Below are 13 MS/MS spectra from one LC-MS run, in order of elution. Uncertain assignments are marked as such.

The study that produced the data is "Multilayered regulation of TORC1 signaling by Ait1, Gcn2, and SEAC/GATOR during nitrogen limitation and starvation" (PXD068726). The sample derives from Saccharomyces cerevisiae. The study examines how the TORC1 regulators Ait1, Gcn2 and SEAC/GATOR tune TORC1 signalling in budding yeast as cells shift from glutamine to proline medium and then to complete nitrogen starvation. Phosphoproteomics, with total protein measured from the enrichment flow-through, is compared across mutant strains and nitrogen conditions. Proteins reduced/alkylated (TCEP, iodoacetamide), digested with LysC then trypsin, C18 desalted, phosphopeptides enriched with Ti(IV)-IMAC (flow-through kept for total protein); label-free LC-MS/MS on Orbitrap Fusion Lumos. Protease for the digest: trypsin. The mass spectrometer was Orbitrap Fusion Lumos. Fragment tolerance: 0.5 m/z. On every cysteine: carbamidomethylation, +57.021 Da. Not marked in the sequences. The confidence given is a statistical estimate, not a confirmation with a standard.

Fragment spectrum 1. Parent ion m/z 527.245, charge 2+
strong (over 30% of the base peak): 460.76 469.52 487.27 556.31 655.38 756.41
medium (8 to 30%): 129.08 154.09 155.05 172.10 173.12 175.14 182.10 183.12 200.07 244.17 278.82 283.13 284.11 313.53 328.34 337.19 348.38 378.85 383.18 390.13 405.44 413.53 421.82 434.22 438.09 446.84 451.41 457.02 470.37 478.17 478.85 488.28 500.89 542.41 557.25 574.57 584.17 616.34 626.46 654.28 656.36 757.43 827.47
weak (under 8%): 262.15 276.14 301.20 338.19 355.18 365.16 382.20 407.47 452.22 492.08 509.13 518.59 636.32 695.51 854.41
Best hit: QATVS[+79.9663]PNTR [confident]
Formula: C39H69N14O18P; Intensity explained: 39%; Protein: Zinc finger protein MSN4 (MSN4, P33749)
Annotated peaks: a2 172.10; y1 175.14; b2-18 182.10; b2 200.07; y4^2+ 244.17; y2 276.14; b3-18 283.13; b3-17 284.11; b3 301.20; b4-18 382.20; b4-17 383.18; y3 390.13; y4 487.27; y4 M+1 488.28; y5-98 556.31; y5-98 M+1 557.25; y5 654.28; y6-98 655.38; y6-98 M+1 656.36; y7-98 756.41; y7-98 M+1 757.43; y8-98 827.47; y7 854.41

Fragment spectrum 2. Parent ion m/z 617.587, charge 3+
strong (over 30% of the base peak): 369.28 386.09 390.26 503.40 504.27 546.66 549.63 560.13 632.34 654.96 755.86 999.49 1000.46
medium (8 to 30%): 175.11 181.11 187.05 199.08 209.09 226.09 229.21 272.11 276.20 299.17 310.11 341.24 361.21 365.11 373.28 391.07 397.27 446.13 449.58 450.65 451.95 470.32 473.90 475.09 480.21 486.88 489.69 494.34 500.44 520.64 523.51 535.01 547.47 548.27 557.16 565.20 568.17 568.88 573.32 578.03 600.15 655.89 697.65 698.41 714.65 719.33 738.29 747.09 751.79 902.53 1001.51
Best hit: ENNSGDHPGS[+79.9663]GSELNTR [probable]; alternatively ENNSGDHPGSGS[+79.9663]ELNTR [unlikely]
Formula: C68H108N25O34P; Intensity explained: 22%; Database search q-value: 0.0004; Protein: Protein ECM21 (ECM21, P38167)
Annotated peaks (top candidate): y1 175.11; b2-18 226.09; y2 276.20; b3-17 341.24; y3 390.26; y9-98^2+ 451.95; y4 503.40; y10^2+ 549.63; b6-17 600.15; y5 632.34; y13-98^2+ 654.96; y6 719.33

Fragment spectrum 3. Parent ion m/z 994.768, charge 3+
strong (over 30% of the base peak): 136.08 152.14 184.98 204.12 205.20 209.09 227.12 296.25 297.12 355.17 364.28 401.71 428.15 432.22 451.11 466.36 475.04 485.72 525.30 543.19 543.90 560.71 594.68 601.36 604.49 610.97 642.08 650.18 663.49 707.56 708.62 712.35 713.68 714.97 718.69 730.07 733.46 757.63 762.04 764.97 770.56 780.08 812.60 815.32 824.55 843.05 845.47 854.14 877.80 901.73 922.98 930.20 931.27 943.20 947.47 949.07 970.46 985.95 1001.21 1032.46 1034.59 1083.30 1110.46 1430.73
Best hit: HASVSHNS[+79.9663]QGPQNQPEQEGQSDQDIGK [likely]; alternatively HASVS[+79.9663]HNSQGPQNQPEQEGQSDQDIGK [unlikely]; alternatively HAS[+79.9663]VSHNSQGPQNQPEQEGQSDQDIGK [unlikely]
Protein: Autophagy-related protein 13 (ATG13, Q06628)
Annotated peaks (top candidate): y2 204.12; b2 209.09; b3 296.25; b8-98^2+ 401.71; y4 432.22; b7 733.46; y14^2+ 780.08; y9 947.47; y13 1430.73

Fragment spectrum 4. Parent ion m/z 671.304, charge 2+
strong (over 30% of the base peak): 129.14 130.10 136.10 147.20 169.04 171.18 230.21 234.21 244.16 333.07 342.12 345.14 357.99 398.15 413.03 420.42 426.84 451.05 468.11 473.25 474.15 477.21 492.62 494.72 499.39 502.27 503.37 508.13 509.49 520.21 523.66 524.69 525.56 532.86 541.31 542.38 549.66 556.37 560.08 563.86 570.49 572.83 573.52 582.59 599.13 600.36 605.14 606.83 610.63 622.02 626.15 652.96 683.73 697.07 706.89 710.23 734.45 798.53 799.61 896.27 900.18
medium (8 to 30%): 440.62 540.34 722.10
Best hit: ANM[+15.9949]LAQGS[+79.9663]PAASK [confident]
Formula: C51H89N16O22PS; Intensity explained: 14%; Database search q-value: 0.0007; Protein: Carbon catabolite-derepressing protein kinase (SNF1, P06782)
Annotated peaks: y1-18 129.14; y1 147.20; y2 234.21; b3 333.07; y5 473.25; y7 697.07; y9 896.27

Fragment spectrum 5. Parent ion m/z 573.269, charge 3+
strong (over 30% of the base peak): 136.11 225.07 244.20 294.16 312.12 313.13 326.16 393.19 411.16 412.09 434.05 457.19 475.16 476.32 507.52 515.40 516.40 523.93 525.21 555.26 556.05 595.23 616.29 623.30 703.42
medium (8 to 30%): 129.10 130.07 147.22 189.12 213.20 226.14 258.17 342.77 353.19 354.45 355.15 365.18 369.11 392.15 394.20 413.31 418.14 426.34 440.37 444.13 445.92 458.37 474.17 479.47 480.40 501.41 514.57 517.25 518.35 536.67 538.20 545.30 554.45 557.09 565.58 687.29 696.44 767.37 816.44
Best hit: SHSVPDLNT[+79.9663]ATPSSPK [likely]; alternatively SHSVPDLNTAT[+79.9663]PSSPK [unlikely]
Protein: Low affinity vacuolar monovalent cation/H(+) antiporter (VNX1, P42839)
Annotated peaks (top candidate): y1-18 129.10; y1 147.22; b2 225.07; y2 244.20; y5^2+ 258.17; b3 312.12; b4-18 393.19; b4-18 M+1 394.20; b4 411.16; y4 418.14; y5 515.40; y6 616.29; b6 623.30; y7 687.29

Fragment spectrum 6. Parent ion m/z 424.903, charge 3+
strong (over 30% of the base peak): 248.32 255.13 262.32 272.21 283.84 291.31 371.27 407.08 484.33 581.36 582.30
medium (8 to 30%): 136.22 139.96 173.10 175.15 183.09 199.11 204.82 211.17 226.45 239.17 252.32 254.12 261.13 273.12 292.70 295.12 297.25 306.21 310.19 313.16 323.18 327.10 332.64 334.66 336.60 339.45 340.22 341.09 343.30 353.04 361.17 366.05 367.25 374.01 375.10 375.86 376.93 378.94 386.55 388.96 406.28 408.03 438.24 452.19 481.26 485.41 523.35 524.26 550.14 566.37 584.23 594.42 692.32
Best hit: SLRS[+79.9663]PAPIVPR [likely]; alternatively S[+79.9663]LRSPAPIVPR [unlikely]
Protein: Spindle pole component BBP1 (BBP1, Q12365)
Annotated peaks (top candidate): y1 175.15; y2-17 255.13; b5-98^2+ 262.32; y2 272.21; y5^2+ 291.31; b3-17 340.22; y3 371.27; y4 484.33; y4 M+1 485.41; b5-98 523.35; b4 524.26; y5 581.36; y5 M+1 582.30; b6 692.32

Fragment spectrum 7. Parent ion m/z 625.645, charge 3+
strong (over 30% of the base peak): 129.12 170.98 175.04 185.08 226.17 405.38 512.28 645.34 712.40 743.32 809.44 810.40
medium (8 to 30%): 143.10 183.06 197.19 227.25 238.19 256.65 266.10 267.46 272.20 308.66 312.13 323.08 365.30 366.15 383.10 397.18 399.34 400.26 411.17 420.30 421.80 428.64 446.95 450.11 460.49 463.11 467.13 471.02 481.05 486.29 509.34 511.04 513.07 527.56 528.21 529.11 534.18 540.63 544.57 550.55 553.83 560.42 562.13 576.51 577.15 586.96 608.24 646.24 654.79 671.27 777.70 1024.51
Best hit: STTPTS[+79.9663]PVSQPSIISHR [possible]; alternatively ST[+79.9663]TPTSPVSQPSIISHR [unlikely]; alternatively STT[+79.9663]PTSPVSQPSIISHR [unlikely]; alternatively S[+79.9663]TTPTSPVSQPSIISHR [unlikely]
Protein: Membrane-anchored lipid-binding protein LAM5 (LAM5, P43560)
Annotated peaks (top candidate): b2-18 170.98; y1 175.04; y4^2+ 256.65; y2 312.13; y3 399.34; y7^2+ 405.38; y4 512.28; b10^2+ 534.18; y12-98^2+ 645.34; y6 712.40; y7 809.44; y9 1024.51

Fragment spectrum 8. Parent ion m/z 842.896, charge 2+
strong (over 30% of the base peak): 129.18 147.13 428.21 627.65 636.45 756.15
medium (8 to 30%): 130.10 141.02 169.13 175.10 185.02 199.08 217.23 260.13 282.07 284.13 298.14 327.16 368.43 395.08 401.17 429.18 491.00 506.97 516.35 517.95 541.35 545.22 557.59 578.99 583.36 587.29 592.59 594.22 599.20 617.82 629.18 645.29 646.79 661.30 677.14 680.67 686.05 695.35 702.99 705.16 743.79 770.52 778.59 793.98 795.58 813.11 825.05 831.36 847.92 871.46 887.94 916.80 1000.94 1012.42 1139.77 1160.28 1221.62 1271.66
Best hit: ESVDSS[+79.9663]EDSKLPALK [possible]; alternatively ESVDS[+79.9663]SEDSKLPALK [unlikely]
Protein: GLC7-interacting protein 3 (GIP3, Q03016)
Annotated peaks (top candidate): y1-18 129.18; y1 147.13; b2-18 199.08; b2 217.23; y2 260.13; b3-18 298.14; y4 428.21; y4 M+1 429.18; b5 517.95; y5 541.35; y11-98^2+ 578.99; b6-98 587.29; y11^2+ 627.65; y12-98^2+ 636.45; y7 756.15; y14^2+ 778.59; precursor-98^2+ 793.98; b8-98 831.36; y8 871.46; y12-98 1271.66

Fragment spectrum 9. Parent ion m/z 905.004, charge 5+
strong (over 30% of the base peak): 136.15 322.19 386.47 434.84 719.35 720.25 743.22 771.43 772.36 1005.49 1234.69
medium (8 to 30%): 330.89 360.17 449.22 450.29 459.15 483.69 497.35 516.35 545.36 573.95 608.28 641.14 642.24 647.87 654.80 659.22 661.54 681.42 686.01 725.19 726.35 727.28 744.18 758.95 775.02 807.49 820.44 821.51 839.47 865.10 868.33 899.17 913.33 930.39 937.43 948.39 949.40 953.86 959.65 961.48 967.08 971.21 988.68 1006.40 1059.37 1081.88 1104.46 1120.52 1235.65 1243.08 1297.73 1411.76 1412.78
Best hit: YERPPQPPPAYDPNHRPPS[+79.9663]SSENS[+79.9663]AAANVNDGQTPYHFR [unlikely]; alternatively YERPPQPPPAYDPNHRPPSS[+79.9663]SENS[+79.9663]AAANVNDGQTPYHFR [unlikely]; alternatively YERPPQPPPAYDPNHRPPSSS[+79.9663]ENS[+79.9663]AAANVNDGQTPYHFR [unlikely]; alternatively YERPPQPPPAYDPNHRPPS[+79.9663]SS[+79.9663]ENSAAANVNDGQTPYHFR [unlikely]
Annotated peaks (top candidate): Y immonium 136.15; y2 322.19; y5^2+ 360.17; b6^2+ 386.47; b7^2+ 434.84; b3 449.22; y3 459.15; y5 719.35; y5 M+1 720.25; b6 771.43; b6 M+1 772.36; y6 820.44; b7 868.33; y7 948.39; y8 1005.49; y8 M+1 1006.40; y9 1120.52; y10 or b33^3+ 1234.69; b12 1411.76; b12 M+1 1412.78

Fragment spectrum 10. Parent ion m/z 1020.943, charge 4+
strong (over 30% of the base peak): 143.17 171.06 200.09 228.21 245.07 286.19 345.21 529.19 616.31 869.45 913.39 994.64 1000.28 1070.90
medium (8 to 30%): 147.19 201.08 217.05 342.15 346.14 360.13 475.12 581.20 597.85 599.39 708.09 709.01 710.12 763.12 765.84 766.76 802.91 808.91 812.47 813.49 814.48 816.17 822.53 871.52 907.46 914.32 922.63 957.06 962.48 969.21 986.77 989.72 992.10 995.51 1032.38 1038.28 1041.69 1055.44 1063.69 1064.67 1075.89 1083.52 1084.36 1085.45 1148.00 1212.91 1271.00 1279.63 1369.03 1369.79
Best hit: GIDEDDLNLNFT[+79.9663]DDEEGHDNVNNHSQGHGPVSPSPTK [probable]
Formula: C165H247N50O70P; Intensity explained: 41%; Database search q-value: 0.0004; Protein: Membrane protein PTM1 (PTM1, P32857)
Annotated peaks: a2 143.17; y1 147.19; b2 171.06; b3 286.19; y3 345.21; y5 529.19; y6 616.31; y22^3+ or y15^2+ 765.84; y23^3+ 808.91; y8 812.47; y16^2+ 822.53; y9 869.45; y26-98^3+ 913.39; y19^2+ or b17^2+ 986.77; y27^3+ 994.64; b18^2+ or y20^2+ 1055.44; y21^2+ 1083.52; y22^2+ 1148.00; y23^2+ 1212.91; y26-98^2+ 1369.03

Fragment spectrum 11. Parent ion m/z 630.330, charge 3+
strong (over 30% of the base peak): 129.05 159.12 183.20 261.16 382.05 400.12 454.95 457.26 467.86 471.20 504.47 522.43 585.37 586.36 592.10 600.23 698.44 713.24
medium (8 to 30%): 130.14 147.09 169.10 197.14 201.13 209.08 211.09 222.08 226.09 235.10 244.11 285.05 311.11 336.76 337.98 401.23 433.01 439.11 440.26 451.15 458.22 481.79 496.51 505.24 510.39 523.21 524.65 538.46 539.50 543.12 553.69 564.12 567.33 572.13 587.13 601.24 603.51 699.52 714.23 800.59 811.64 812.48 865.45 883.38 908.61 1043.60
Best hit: DFHAELST[+79.9663]PLLKPVNK [probable]; alternatively DFHAELS[+79.9663]TPLLKPVNK [unlikely]
Formula: C83H134N21O27P; Intensity explained: 53%; Protein: Homocitrate synthase, mitochondrial (LYS21, Q12122)
Annotated peaks (top candidate): y1-18 129.05; y1 147.09; a2 235.10; y2-17 244.11; y2 261.16; b3 400.12; b3 M+1 401.23; y4-17 440.26; y8^2+ 454.95; y4 457.26; y4 M+1 458.22; b4 471.20; y9-98^2+ 496.51; y5-18 567.33; y5 585.37; y5 M+1 586.36; y15^3+ 592.10; b5 600.23; b5 M+1 601.24; y6 698.44; y6 M+1 699.52; b6 713.24; y7 811.64; y7 M+1 812.48; b8-98 883.38; y8 908.61

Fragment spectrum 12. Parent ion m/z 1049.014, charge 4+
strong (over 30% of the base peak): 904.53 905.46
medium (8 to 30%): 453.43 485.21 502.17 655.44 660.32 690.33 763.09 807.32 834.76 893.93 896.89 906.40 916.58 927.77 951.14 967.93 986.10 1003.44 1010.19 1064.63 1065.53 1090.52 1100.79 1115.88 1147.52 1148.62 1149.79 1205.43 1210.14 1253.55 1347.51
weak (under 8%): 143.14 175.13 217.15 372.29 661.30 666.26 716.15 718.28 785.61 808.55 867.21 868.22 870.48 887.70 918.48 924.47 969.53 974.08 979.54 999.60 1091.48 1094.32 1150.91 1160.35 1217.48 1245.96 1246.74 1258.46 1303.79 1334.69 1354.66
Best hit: AVITNRPGSVS[+79.9663]PIKS[+79.9663]PTSNFTTNTTQSVGSVPFSAPTER [unlikely]; alternatively AVITNRPGS[+79.9663]VSPIKS[+79.9663]PTSNFTTNTTQSVGSVPFSAPTER [unlikely]; alternatively AVITNRPGSVS[+79.9663]PIKSPTS[+79.9663]NFTTNTTQSVGSVPFSAPTER [unlikely]
Annotated peaks (top candidate): a2 143.14; y1 175.13; y4-17 485.21; y4 502.17; b6 655.44; y6 660.32; y6 M+1 661.30; b15-98^2+ 785.61; y7 807.32; y8 904.53; y8 M+1 905.46; y9 1003.44; y10 1090.52; y10 M+1 1091.48; y11 1147.52; y11 M+1 1148.62; y25^2+ 1347.51; b13-18 1354.66

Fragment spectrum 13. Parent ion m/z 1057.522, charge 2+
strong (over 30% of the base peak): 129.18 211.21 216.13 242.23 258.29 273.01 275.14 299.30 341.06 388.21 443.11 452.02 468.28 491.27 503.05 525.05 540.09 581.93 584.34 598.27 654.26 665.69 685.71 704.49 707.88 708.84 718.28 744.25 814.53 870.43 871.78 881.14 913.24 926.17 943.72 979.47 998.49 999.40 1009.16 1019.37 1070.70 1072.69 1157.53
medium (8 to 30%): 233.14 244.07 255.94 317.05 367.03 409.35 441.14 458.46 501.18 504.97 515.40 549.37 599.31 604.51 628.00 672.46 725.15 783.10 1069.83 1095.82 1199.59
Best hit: TNTATS[+79.9663]PYQSLANSPLIQK [possible]; alternatively TNTAT[+79.9663]SPYQSLANSPLIQK [unlikely]; alternatively TNTATSPY[+79.9663]QSLANSPLIQK [unlikely]
Protein: Anaphase-promoting complex subunit CDC16 (CDC16, P09798)
Annotated peaks (top candidate): b2 216.13; y2 275.14; b3 317.05; y3 or b4 388.21; y4 501.18; y5 598.27; y5 M+1 599.31; a6 628.00; y12-18^2+ 672.46; a7 725.15; y8 870.43; y10 1070.70